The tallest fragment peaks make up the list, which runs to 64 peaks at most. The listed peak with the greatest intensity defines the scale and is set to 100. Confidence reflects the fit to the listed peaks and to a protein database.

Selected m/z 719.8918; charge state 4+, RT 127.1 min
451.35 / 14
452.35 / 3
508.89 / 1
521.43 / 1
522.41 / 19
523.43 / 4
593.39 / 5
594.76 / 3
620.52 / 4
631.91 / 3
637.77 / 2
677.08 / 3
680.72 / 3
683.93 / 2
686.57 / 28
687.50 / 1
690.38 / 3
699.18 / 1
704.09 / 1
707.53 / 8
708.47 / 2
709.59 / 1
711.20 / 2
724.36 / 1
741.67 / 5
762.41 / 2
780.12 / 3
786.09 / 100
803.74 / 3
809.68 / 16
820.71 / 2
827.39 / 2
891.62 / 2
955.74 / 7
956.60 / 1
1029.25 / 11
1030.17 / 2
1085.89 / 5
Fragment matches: y1 (451.35), y2 (522.41), y3 (593.39), y4 (707.53), b8 2+ (620.52), b9 2+ (677.08), b10 2+ (741.67), b13 2+ (891.62), b14 2+ (955.74), b15 2+ (1029.25), b16 2+ (1085.89), b18 3+ (786.09), y1 13C (452.35), y2 13C (523.43), y4 13C (708.47)
Peptide matches:
1. (tmtpro)-LGEH(cam)NIDVLEGNEQFINAAK(tmtpro) - possible
2. (tmtpro)-LGEHNID(cam)VLEGNEQFINAAK(tmtpro) - unlikely
3. (tmtpro)-LGE(cam)HNIDVLEGNEQFINAAK(tmtpro) - unlikely
The doubt is over which residue is modified.

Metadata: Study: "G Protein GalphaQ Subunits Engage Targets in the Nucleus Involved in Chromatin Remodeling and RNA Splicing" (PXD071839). Biological source: Homo sapiens. Sample conditions: strain: HEK293A; material: cells; extract: streptavidin pulldown of biotinylated proteins; multiplexed conditions: Galphaq(Q209L)-TurboID, Galphaq(wild type)-TurboID, TurboID-CaaX control. The digest was prepared with trypsin. These are CID spectra acquired on Orbitrap Fusion. The fragment scans are low resolution (about ±0.5 m/z).